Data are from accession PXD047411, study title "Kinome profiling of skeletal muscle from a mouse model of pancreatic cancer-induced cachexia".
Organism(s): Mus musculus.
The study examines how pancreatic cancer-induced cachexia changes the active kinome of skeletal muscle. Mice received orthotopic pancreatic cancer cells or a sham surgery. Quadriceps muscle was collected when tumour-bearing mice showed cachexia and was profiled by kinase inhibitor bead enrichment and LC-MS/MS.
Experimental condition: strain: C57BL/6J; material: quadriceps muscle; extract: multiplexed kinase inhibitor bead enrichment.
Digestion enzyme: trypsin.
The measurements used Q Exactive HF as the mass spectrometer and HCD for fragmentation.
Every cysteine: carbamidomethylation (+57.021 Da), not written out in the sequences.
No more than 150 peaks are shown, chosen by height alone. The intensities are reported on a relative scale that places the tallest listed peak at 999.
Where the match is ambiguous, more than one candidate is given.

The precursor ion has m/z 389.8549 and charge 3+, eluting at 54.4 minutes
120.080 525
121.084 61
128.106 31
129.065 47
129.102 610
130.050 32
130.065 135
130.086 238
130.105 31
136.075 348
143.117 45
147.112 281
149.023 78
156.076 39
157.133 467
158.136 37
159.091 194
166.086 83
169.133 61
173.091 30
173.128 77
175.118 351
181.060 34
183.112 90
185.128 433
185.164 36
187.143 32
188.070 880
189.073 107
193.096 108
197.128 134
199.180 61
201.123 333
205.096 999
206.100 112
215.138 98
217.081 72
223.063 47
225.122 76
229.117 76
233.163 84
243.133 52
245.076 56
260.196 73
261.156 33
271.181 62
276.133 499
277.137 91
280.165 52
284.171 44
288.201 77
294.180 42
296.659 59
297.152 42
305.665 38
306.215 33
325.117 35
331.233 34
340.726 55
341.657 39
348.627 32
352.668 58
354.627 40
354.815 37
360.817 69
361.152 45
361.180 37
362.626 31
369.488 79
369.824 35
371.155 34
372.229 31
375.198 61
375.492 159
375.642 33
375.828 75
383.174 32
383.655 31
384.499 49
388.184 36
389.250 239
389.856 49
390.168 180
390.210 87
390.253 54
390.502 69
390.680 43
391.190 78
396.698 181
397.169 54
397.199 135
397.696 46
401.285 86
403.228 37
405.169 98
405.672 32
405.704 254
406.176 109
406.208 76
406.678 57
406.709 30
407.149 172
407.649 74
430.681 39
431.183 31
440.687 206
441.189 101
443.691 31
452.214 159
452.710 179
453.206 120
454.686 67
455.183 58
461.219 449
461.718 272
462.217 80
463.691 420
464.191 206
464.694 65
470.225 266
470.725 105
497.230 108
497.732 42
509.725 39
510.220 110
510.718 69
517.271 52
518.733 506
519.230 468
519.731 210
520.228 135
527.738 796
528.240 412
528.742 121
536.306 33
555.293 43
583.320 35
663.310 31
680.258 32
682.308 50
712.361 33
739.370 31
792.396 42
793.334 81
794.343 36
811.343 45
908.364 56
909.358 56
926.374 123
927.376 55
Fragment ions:
* 129.102 = y1-H2O+
* 130.086 = y1-NH3+
* 147.112 = y1+
* 201.123 = a2+
* 229.117 = b2+
* 260.196 = y2+
* 331.233 = y3+
* 361.180 = y6-H2O++
* 389.856 = parent+++
* 396.698 = y7-H2O++
* 397.199 = y7-H2O++ 13C
* 405.704 = y7++
* 406.208 = y7++ 13C
* 406.709 = y7++ 13C2
* 461.219 = y8-H2O++
* 461.718 = y8-H2O++ 13C
* 462.217 = y8-H2O++ 13C2
* 470.225 = y8++
* 470.725 = y8++ 13C
* 518.733 = y9-H2O++
* 519.230 = y9-H2O++ 13C
* 519.731 = y9-H2O++ 13C2
* 520.228 = y9-H2O++ 13C3
* 527.738 = y9++
* 528.240 = y9++ 13C
* 528.742 = y9++ 13C2
* 739.370 = y6+
* 792.396 = y7-H2O+
* 908.364 = b8+
Peptide matches:
#1 LDEAEQLALK plus a calcium ion in place of two protons (+37.947 Da), site not determined [0.45]
#2 LDEAEQIALK with a calcium ion in place of two protons (+37.947 Da); the site is not settled [0.45]
Measured neutral mass: 1166.543 Da